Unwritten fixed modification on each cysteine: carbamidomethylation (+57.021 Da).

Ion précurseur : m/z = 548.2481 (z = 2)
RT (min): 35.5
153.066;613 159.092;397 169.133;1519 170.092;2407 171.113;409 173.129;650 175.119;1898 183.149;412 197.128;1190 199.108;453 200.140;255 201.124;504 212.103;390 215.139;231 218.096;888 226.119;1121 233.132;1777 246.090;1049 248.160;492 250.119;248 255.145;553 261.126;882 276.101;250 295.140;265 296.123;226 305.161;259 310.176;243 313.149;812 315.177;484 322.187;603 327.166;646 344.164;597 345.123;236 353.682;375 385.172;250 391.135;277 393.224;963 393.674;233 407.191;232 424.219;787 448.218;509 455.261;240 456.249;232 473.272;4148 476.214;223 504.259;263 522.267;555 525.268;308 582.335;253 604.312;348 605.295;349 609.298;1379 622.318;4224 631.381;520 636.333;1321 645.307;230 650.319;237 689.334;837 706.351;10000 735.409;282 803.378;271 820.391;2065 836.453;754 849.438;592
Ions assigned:
175.119,y1 +R
322.187,y2 +F
393.224,y3 +A
522.267,y4 +E
609.298,y5 +S
706.351,y6 +P
353.682,y6^2+
820.391,y7 +N
276.101,b3 +SGM
305.161,y2-17
504.259,y4-18
385.172,int(PSEA)
Candidate: SGMNPSEAFR
Estimated confidence: 99%
Alternative assignments: none found
Mods: none; Calculated mass: 1094.4815 Da; Matched intensity: 34%; Bond coverage: 7 of 9; Measured neutral mass: 1094.482 Da

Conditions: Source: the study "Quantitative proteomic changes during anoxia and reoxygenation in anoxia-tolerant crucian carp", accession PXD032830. Tissue lysis, acetone precipitation, reduction and alkylation, trypsin digestion, ZipTip C18 cleanup; nano-LC on a 50 cm PepMap C18 column with a Q Exactive, data-dependent top-10 HCD, label-free quantification. The sample: organism: Carassius carassius. Protease: trypsin. Data were collected on Q Exactive.